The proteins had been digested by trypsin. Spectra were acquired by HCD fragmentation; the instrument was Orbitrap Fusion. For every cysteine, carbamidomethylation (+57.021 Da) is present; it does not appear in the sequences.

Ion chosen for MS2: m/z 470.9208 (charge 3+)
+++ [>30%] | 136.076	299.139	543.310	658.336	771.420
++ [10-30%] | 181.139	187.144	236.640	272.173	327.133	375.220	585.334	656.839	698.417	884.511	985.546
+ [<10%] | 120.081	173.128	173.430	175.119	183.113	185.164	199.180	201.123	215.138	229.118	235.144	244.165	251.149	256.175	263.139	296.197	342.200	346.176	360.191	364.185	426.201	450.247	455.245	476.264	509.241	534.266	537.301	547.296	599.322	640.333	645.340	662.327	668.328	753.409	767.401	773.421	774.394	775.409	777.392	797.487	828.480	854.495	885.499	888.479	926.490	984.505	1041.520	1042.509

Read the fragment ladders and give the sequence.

A neutral mass of 1409.741 Da follows from the precursor at m/z 470.9208 with charge 3+.

y ions in order from the C-terminus, measured from water plus a proton (19.018):
y1 181.139: +162.121 = R(+6.02)
y3 375.220: +194.081 = a gap, perhaps G + H
y5 543.310: +168.090 = a gap, perhaps A + P
y6 658.336: +115.026 = D
y7 771.420: +113.084 = L/I
y8 884.511: +113.091 = L/I
y9 985.546: +101.035 = T
From the final y ion to the full peptide (MH+): 425.20 = a gap, left open

b series, reading in from the N-terminus, initial value a proton (1.007):
b2 327.133: +326.126 = perhaps Y + Y
b3 426.201: +99.068 = V
b5 640.333: +214.132 = a gap, perhaps L/I + T
b6 753.409: +113.076 = L/I

Combined: [326.126]VTLLD[168.090][194.081]R[+6.0201]. These steps give only the mass of each gap. I and L are not distinguished.

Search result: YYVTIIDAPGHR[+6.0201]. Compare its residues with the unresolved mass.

326.126 = YY (calculated 326.127)
168.090 = AP (calculated 168.090)
194.081 = GH (calculated 194.080)
The whole peptide comes to 1409.740 Da, against 1409.741 measured.

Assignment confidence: 99%
Annotated peaks: 136.076 is imm Y, 173.128 is internal VT-CO, 181.139 is y1, 183.113 is internal VT-H2O, 187.144 is internal TI-CO, 201.123 is internal VT, 215.138 is internal TI, 229.118 is internal ID, 235.144 is internal YV-CO, 236.640 is y4(2+), 263.139 is internal YV, 299.139 is a2, 327.133 is b2, 342.200 is internal IID, 346.176 is internal YVT-H2O, 364.185 is internal YVT, 375.220 is y3, 426.201 is b3, 455.245 is y4-NH3, 509.241 is b4-H2O, 543.310 is y5, 640.333 is b5, 658.336 is y6, 753.409 is b6, 771.420 is y7, 884.511 is y8, 985.546 is y9